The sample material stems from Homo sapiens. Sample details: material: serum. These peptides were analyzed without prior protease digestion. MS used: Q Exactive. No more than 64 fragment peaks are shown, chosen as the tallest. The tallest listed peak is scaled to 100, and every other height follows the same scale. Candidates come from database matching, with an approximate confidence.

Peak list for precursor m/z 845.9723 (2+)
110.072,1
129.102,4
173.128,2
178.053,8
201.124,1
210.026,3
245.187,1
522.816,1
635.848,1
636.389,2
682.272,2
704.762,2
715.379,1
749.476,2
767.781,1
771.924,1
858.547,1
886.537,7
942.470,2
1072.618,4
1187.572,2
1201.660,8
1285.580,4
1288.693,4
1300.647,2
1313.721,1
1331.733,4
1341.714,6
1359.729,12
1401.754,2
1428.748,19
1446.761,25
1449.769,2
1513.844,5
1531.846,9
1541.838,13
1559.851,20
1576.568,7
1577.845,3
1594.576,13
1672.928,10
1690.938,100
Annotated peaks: y2 245.19; y8 942.47; y12 1449.77; b5 636.39; b6 749.48; b7 886.54; b8 1072.62; b9 1201.66; b10 1288.69; b11 1359.73; b12 1446.76; b13 1559.85; b10-18(2+) 635.85; b11-18 1341.71; b12-18 1428.75; b13-18 1541.84; a7 858.55; a11 1331.73; a13 1531.85; precursor 1690.94; internal-SL-28 173.13; internal-SL 201.12; immonium H 110.07
Possible sequences:
1) KITHRIHWESASLL | very high
Monoisotopic mass: 1689.9315 Da | Mass error: -0.8 ppm | Share of listed intensity explained: 78% | Order not shown by the fragments: K1-I2, T3-R5